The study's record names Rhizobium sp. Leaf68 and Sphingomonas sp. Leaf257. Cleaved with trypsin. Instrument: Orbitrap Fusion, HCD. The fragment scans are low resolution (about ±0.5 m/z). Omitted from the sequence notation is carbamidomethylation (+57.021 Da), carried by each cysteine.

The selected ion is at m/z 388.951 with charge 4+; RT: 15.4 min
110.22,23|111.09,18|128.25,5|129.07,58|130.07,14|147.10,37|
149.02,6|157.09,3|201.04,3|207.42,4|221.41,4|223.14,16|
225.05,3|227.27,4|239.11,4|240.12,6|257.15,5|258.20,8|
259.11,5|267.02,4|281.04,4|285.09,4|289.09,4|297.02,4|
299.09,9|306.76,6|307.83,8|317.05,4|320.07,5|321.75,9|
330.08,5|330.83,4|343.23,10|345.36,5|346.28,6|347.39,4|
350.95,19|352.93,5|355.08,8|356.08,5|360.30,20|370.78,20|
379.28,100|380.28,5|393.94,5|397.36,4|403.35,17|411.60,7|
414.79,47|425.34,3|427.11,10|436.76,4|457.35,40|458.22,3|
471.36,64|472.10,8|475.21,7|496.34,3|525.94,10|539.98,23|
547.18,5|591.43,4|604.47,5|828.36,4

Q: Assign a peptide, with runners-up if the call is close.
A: RREAEDALHEAQK (prob. 99%)

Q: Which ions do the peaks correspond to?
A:
* 147.10 = y1 +K
* 346.28 = y3 +AQ
* 475.21 = y4 +E
* 321.75 = b5^2
* 379.28 = b6^2 +D
* 828.36 = b7 +A
* 414.79 = b7^2
* 471.36 = b8^2 +L
* 539.98 = b9^2 +H
* 360.30 = b9^3
* 604.47 = b10^2 +E
* 403.35 = b10^3
* 427.11 = b11^3 +A
* 129.07 = a1 or y1-18
* 110.22 = imm H

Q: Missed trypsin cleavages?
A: Uncut after R1 and R2; total 2.

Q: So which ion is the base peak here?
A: m/z 379.28 = b6^2; the first 6 residues (RREAED), charge 2+.

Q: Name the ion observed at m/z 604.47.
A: Ion b10^2 is the peak at m/z 604.47: the first 10 residues (RREAEDALHE), charge 2+.

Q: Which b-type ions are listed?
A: b5, b6, b7, b8, b9, b10 and b11.